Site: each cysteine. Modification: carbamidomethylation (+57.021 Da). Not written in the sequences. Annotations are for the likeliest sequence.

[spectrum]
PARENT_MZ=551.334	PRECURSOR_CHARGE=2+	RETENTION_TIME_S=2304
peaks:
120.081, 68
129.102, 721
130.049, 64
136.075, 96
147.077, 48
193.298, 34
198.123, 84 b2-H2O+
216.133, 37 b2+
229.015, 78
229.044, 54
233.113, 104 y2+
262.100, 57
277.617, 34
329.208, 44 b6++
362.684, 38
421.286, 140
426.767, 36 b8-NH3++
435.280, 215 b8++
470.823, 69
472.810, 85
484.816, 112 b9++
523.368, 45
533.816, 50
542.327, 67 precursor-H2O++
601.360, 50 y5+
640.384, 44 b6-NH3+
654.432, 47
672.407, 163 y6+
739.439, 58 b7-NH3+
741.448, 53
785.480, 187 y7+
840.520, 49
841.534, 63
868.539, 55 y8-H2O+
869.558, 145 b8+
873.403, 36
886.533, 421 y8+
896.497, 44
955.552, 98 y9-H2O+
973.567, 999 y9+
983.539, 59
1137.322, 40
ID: KSTLARVIVD
P(correct): 0.99
Formula: C48H88N14O15
Calculated mass: 1100.6554 Da
Bond coverage: 8 of 9
Source protein: 2',3'-cyclic-nucleotide 3'-phosphodiesterase (CNP, P09543)
Taxon: Homo sapiens
Observed mass: 1100.653 Da

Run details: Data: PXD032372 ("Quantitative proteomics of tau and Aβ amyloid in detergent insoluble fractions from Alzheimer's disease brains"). This sample is of Homo sapiens origin. Sample conditions: material: frontal cortex; clinical group: Alzheimer's disease. Peptides were produced with Lys-N as the protease. Instrument and fragmentation method: Orbitrap Eclipse, HCD.